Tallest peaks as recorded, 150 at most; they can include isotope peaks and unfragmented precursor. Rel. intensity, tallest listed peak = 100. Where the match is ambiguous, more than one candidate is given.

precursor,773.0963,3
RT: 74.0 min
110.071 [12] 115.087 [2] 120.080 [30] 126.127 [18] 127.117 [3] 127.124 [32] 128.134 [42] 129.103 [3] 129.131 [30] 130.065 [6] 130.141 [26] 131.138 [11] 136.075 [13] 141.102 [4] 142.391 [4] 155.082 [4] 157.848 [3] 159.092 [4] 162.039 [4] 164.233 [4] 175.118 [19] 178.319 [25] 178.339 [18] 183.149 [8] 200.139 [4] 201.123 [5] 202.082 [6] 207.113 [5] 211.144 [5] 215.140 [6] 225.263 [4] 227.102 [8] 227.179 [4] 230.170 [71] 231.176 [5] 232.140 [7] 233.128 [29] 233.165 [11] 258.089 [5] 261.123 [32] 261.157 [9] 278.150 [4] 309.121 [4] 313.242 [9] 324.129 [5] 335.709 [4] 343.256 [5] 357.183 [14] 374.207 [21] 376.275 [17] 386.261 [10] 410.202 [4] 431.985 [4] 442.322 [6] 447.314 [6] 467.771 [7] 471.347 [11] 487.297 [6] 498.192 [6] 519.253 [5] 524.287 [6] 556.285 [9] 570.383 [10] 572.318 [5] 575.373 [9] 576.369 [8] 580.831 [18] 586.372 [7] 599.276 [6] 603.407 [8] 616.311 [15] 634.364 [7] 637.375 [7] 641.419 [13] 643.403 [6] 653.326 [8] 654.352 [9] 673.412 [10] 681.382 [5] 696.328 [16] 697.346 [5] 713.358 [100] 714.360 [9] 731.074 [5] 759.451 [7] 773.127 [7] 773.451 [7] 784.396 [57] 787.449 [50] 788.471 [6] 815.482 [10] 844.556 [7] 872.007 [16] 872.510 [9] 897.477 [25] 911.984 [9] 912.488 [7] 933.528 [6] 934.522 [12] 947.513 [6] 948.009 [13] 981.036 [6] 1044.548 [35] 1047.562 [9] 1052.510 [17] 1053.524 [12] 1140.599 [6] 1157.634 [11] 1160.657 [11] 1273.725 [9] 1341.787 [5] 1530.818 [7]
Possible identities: {"NSDLK[+229.1629]PYIIFIAPPSQER": 0.99}
Modifications: a TMT 6/10/11-plex tag on K5
Elemental formula: C104[13C]4H170N25[15N]O30
Precursor mass error: -0.4 ppm
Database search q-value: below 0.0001
Source protein: Protein PALS1 (PALS1, Q8N3R9)
Taxon: Homo sapiens
Fragment assignments:
  175.118 y1
  519.253 y4
  616.311 y5
  713.358 y6
  357.183 y6²⁺
  784.396 y7
  897.477 y8
  1044.548 y9
  1157.634 y10
  1530.818 y13
  202.082 b2
  787.449 b5
  1047.562 b7
  524.287 b7²⁺
  1160.657 b8
  580.831 b8²⁺
  1273.725 b9
  637.375 b9²⁺
  599.276 y5-NH3
  696.328 y6-NH3
  1140.599 y10-NH3
  572.318 b8-NH3²⁺
  934.522 b15-H2O²⁺
  233.128 int. PY-CO
  261.123 int. PY
  374.207 int. PYI
  410.202 int. PPSQ
  471.347 int. LK[+229.1629]
  634.364 int. PYIIF
  673.412 int. SDLK[+229.1629]
  120.080 Imm-F
  136.075 Imm-Y
  230.170 tag ion
  126.127 tag reporter
  127.124 tag reporter
  128.134 tag reporter
  129.131 tag reporter
  130.141 tag reporter
  131.138 tag reporter
  231.176 tag ion+i
  714.360 y6+i

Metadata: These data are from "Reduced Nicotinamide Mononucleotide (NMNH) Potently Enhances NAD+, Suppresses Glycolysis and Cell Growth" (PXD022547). Species: Homo sapiens. The sample: material: cultured cells. The peptides come from proteins digested with trypsin. The instrument in this experiment was Orbitrap Fusion Lumos; ions were fragmented by HCD.